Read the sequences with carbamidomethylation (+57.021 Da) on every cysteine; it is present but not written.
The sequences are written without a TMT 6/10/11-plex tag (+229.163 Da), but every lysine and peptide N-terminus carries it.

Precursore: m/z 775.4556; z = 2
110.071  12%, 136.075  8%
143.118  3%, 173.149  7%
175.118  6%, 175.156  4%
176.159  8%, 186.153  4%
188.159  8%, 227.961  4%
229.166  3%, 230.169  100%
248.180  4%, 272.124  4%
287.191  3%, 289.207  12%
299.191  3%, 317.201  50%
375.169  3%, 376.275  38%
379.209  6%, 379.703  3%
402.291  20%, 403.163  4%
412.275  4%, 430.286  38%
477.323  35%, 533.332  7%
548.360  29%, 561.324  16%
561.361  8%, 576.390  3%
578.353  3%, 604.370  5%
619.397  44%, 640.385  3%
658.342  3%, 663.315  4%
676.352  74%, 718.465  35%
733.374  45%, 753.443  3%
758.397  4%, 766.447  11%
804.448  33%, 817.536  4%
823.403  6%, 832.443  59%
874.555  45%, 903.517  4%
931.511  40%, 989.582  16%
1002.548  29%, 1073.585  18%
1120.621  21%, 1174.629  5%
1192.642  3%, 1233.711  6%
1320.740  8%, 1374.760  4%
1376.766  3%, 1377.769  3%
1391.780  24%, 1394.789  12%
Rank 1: SIMDGVVAATK
ID confidence: 99%
Other possibilities: none in contention
Precursor mass error: +1.0 ppm | Bonds covered: 10 of 10 | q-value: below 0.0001 | Protein match: Phosphoglycerate kinase (Pgk, Q01604) | Position in protein: 352-362 | Measured neutral mass: 1548.897 Da | Stretches of unproven order: none
Peak assignments: 230.169: tag ion; 272.124: internal-DGV; 289.207: a1; 317.201: b1; 376.275: y1; 402.291: a2; 403.163: internal-MDGV; 412.275: b2-H2O; 430.286: b2; 477.323: y2; 533.332: a3; 548.360: y3; 561.324: b3; 619.397: y4; 658.342: b4-H2O; 676.352: b4; 718.465: y5; 733.374: b5; 766.447: precursor-H2O(2+); 804.448: a6; 817.536: y6; 832.443: b6; 874.555: y7; 903.517: a7; 931.511: b7; 989.582: y8; 1002.548: b8; 1073.585: b9; 1120.621: y9; 1174.629: b10; 1233.711: y10

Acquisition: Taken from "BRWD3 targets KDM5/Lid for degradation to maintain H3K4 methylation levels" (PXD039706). The sample was taken from Drosophila melanogaster. Recorded for this sample: material: embryos; time: 18-24 h after egg laying; extract: anti-HA immunoprecipitation; mixed conditions: BRWD3-HA IP and Oregon-R control IP, 3 replicates each. The digesting enzyme was trypsin. How were the spectra acquired? On Orbitrap Fusion, using HCD.